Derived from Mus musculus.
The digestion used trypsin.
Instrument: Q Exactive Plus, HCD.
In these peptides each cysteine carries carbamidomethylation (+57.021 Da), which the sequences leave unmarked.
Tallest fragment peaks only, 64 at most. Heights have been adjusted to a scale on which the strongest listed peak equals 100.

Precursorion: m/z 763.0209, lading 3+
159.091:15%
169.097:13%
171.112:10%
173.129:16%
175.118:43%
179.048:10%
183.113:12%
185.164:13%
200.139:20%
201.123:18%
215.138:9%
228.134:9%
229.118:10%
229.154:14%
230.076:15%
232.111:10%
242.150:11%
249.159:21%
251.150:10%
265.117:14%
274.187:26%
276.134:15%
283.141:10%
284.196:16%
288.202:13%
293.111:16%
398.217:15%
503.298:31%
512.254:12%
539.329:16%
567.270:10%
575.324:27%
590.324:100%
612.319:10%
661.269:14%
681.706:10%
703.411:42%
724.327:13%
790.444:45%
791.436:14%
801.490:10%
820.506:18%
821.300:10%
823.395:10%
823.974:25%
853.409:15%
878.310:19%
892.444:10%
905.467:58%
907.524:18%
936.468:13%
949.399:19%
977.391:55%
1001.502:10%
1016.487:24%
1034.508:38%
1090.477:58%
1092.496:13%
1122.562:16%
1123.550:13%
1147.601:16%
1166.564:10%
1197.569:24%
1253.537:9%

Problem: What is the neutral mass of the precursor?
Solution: Using (m/z − 1.00728) × 3, the mass is 2286.041 Da.

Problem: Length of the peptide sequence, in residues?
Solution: Its length is 19 residues.

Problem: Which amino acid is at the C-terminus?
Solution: That is arginine (R).

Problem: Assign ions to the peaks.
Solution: [(175.118, "y1 +R"), (288.202, "y2 +I"), (590.324, "y5 +SSQ"), (703.411, "y6 +L"), (790.444, "y7 +S"), (905.467, "y8 +D"), (1034.508, "y9 +E"), (1197.569, "y10 +Y"), (230.076, "b2 +DN"), (661.269, "b5 +FFH"), (821.300, "b6 +C"), (977.391, "b8 +GV"), (1090.477, "b9 +L"), (1253.537, "b10 +Y"), (949.399, "a8"), (173.129, "internal SL-CO"), (183.113, "internal SL-H2O"), (201.123, "internal SL"), (242.150, "internal QI"), (265.117, "internal YE-CO"), (293.111, "internal YE")]

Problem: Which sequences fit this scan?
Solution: DNFFHCGVLYEDSLSSQIR 99%

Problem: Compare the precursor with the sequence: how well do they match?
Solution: The error is +1.5 ppm relative to the theoretical m/z of 763.0198.

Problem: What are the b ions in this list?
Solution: b2, b5, b6, b8, b9 and b10.

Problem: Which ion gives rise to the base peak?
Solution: The peak at m/z 590.324 is the ion y5, which here means the last 5 residues (SSQIR), charge 1+.

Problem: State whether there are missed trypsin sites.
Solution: None.